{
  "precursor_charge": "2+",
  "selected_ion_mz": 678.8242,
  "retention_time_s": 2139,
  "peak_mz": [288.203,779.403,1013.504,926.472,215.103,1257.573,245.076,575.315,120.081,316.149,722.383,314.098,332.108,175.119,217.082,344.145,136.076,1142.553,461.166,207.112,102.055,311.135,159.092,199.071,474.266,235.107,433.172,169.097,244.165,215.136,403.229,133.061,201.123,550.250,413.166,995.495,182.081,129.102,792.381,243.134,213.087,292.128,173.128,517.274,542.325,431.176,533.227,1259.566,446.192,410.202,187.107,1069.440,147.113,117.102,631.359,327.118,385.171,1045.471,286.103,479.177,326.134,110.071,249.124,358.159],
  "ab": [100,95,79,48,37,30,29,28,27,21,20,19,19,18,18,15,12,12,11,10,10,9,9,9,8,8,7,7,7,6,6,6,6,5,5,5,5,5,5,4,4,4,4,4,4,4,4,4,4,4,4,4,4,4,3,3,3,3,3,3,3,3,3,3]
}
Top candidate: VN(+0.98)ESFGFTADLR
Estimated confidence: 99%
Also possible: none
Mods: deamidation on N2 | Elemental formula: C60H89N15O21 | Theoretical neutral mass: 1355.6357 Da | Precursor error: -1.4 ppm | Share of listed intensity explained: 81% | Protein's organism: Homo sapiens
Peaks accounted for: 175.119 [y1], 288.203 [y2], 403.229 [y3], 474.266 [y4], 575.315 [y5], 722.383 [y6], 779.403 [y7], 926.472 [y8], 1013.504 [y9], 1142.553 [y10], 1257.573 [y11], 215.103 [b2], 344.145 [b3], 431.176 [b4], 1069.440 [b10], 995.495 [y9-H2O], 326.134 [b3-H2O], 327.118 [b3-NH3], 413.166 [b4-H2O], 187.107 [a2], 316.149 [a3], 199.071 [int(ES-H2O)], 207.112 [int(SF-CO)], 217.082 [int(ES)], 235.107 [int(SF)], 245.076 [int(N(+0.98)E)], 249.124 [int(FT)], 292.128 [int(SFG)], 314.098 [int(N(+0.98)ES-H2O)], 332.108 [int(N(+0.98)ES)], 479.177 [int(N(+0.98)ESF)], 102.055 [imm E], 120.081 [imm F]

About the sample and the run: The sample comes from Homo sapiens. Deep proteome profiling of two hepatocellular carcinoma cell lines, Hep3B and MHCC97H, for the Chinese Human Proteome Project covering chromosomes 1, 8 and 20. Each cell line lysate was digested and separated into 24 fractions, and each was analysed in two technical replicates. Sample conditions: run type: fraction series; strain: Hep3B; material: cells; health: hepatocellular carcinoma; method: Q Exactive, data-dependent LC-MS/MS; fraction: fraction 2. The method of fragmentation was HCD.